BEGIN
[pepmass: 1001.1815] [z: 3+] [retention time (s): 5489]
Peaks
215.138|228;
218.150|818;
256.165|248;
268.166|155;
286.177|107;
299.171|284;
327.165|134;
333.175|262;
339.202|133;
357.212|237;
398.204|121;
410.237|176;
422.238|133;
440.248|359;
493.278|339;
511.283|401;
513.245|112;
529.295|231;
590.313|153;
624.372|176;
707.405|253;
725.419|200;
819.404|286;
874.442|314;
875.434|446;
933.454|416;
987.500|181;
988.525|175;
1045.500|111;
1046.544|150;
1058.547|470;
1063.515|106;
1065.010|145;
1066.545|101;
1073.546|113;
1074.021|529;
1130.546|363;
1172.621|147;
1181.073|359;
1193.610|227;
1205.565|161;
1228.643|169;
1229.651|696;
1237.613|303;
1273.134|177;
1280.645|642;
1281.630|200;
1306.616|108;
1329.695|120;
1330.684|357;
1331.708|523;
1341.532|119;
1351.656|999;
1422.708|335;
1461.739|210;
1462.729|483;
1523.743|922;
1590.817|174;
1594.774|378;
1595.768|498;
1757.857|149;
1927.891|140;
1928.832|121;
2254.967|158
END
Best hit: AALTTALTLGTETYATAASFLNTQKEN(deam)AK
ID confidence: good
Could also be: n/a
Elemental formula: C131H213N33O47 | Calculated monoisotopic mass: 3000.5292 Da | Explained intensity: 36% | Backbone bonds with an ion: 13 of 28 | From protein: CAP20 protein (SMACR_08248, A0A8S8ZSI2) | Species: Sordaria macrospora | Residues whose order the peaks leave open: A1-L3, T5-A6, L7-T13, Y14-A15, N22-Q24, K25-E26, A28-K29
Ion assignments:
m/z 1523.743: y14
m/z 218.150: y2
m/z 1280.645: y11
m/z 933.454: y8
m/z 511.283: b6-H2O
m/z 440.248: b5-H2O
m/z 1422.708: y13
m/z 333.175: y3
m/z 256.165: b3
m/z 357.212: b4
m/z 529.295: b6
m/z 1193.610: y10
m/z 725.419: b8-H2O
m/z 624.372: b7-H2O
m/z 268.166: int. ALT-H2O
m/z 590.313: y5
m/z 1046.544: y9
m/z 1757.857: y16
m/z 1065.010: y20-NH3(2+)
m/z 339.202: b4-H2O
m/z 286.177: int. ALT

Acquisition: In terms of species, the sample is from Sordaria macrospora. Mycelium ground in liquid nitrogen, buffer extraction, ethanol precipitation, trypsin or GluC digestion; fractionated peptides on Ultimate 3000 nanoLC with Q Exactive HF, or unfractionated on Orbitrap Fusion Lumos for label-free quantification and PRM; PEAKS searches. Recorded for this sample: strain: R19027 (wild type); genotype: wild type; genome: PRJNA391581; material: mycelium; time: 7 days; medium: BMM liquid medium; method: trypsin digestion, pH 8. Digestion: trypsin.